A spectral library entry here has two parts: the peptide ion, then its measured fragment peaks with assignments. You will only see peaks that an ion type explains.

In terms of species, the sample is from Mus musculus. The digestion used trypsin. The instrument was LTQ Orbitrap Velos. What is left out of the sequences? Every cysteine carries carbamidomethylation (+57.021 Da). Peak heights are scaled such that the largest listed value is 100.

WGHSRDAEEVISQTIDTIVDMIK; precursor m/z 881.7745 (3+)
m/z=102.0550, I=6 (immonium E)
m/z=104.0530, I=5 (immonium M)
m/z=110.0713, I=13 (immonium H)
m/z=129.1025, I=8 (y(1)-18)
m/z=130.0863, I=9 (y(1)-17)
m/z=147.1127, I=18 (y(1))
m/z=159.0916, I=20 (immonium W)
m/z=187.1441, I=15 (internal-TI-28)
m/z=201.1231, I=7 (internal-IS)
m/z=215.1390, I=10 (internal-TI)
m/z=216.0978, I=19 (internal-SQ)
m/z=229.1190, I=5 (internal-EV)
m/z=260.1965, I=11 (y(2))
m/z=299.1351, I=15 (internal-SQT-18)
m/z=312.1559, I=17 (internal-TID-18)
m/z=317.1463, I=10 (internal-SQT)
m/z=328.1861, I=8 (internal-IVD)
m/z=330.1656, I=18 (internal-TID)
m/z=346.1424, I=11 (internal-VDM)
m/z=381.1668, I=7 (b(3))
m/z=391.2375, I=17 (y(3))
m/z=429.2340, I=11 (internal-EVIS)
m/z=461.6945, I=8 (b(8)-17(2+))
m/z=470.2072, I=23 (b(8)(2+))
m/z=506.2635, I=24 (y(4))
m/z=525.7216, I=9 (b(9)-18(2+))
m/z=526.2152, I=22 (b(9)-17(2+))
m/z=534.7279, I=100 (b(9)(2+))
m/z=575.2587, I=5 (b(10)-18(2+))
m/z=575.7522, I=9 (b(10)-17(2+))
m/z=584.2619, I=41 (b(10)(2+))
m/z=605.3329, I=20 (y(5))
m/z=640.8057, I=5 (b(11)(2+))
m/z=718.4195, I=7 (y(6))
m/z=739.3266, I=6 (b(6))
m/z=819.4636, I=15 (y(7))
m/z=934.4927, I=22 (y(8))
m/z=939.4038, I=18 (b(8))
m/z=1040.4513, I=19 (a(9))
m/z=1047.5756, I=12 (y(9))
m/z=1051.4199, I=6 (b(9)-17)
m/z=1068.4476, I=83 (b(9))
m/z=1139.5233, I=20 (a(10))
m/z=1148.6211, I=12 (y(10))
m/z=1167.5166, I=43 (b(10))
m/z=1249.1035, I=6 (b(22)(2+))
m/z=1252.6035, I=17 (a(11))
m/z=1280.6047, I=15 (b(11))
m/z=1349.6302, I=7 (b(12)-18)
m/z=1363.7163, I=9 (y(12))
Confidence in the match: very high, 99%